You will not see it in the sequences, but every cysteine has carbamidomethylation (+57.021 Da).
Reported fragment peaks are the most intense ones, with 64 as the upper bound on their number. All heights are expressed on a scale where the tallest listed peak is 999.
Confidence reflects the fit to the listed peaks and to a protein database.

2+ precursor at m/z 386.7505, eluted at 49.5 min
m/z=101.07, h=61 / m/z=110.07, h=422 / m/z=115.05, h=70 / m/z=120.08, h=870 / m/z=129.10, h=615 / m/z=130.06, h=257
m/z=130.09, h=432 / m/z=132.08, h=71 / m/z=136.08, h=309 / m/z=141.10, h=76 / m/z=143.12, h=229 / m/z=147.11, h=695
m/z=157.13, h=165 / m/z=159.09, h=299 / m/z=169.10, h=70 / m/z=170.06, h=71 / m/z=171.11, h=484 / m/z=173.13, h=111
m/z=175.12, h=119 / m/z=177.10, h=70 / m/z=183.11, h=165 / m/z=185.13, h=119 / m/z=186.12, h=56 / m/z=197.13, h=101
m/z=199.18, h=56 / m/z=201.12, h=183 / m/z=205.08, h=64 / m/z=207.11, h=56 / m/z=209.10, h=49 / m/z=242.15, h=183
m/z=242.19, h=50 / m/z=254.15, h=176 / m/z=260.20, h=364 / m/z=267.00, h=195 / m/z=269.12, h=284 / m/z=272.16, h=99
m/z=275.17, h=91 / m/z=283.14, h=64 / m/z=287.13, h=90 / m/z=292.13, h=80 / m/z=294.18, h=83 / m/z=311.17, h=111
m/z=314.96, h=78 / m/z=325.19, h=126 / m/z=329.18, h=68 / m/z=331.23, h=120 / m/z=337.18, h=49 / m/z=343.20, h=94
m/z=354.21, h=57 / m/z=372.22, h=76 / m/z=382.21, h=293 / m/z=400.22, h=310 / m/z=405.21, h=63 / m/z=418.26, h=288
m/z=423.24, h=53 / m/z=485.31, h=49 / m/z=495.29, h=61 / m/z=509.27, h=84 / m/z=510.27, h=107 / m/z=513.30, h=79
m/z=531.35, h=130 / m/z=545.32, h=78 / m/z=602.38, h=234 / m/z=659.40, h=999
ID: LGALSAIK
P(correct): 0.99
Modifications: none
Precursor mass error: +1.3 ppm
Intensity explained: 48%
Cleavages seen: 7 of 7
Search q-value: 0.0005
Measured neutral mass: 771.486 Da
Order not shown by the fragments: none
Annotation:
- y1-18, 129.10
- y1-17, 130.09
- a2, 143.12
- y1, 147.11
- b2, 171.11
- y4-17^2+, 201.12
- b3, 242.15
- y2-18, 242.19
- internal ALS-18, 254.15
- y2, 260.20
- internal ALS, 272.16
- internal GALS, 329.18
- y3, 331.23
- internal ALSA, 343.20
- y4, 418.26
- a6, 485.31
- b6-18, 495.29
- b6, 513.30
- y5, 531.35
- y6, 602.38
- y7, 659.40

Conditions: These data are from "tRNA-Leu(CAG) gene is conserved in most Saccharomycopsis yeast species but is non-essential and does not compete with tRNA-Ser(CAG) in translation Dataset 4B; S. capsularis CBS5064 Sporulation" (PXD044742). Source organism: Saccharomycopsis capsularis. The study asks whether the conserved tRNA-Leu(CAG) gene of Saccharomycopsis yeasts causes CUG codons to be read as leucine as well as serine, particularly in meiosis and sporulation genes. This dataset holds shotgun proteomics of sporulating Saccharomycopsis capsularis strain CBS 5064 cultures, searched for CUG-site amino acid identity. Conditions of this sample: strain: CBS 5064; material: cells; treatment: sporulation conditions; medium: YM agar; time: 24 days at 25 °C. Protease for the digest: trypsin. MS2 spectra: HCD, acquired on Q Exactive.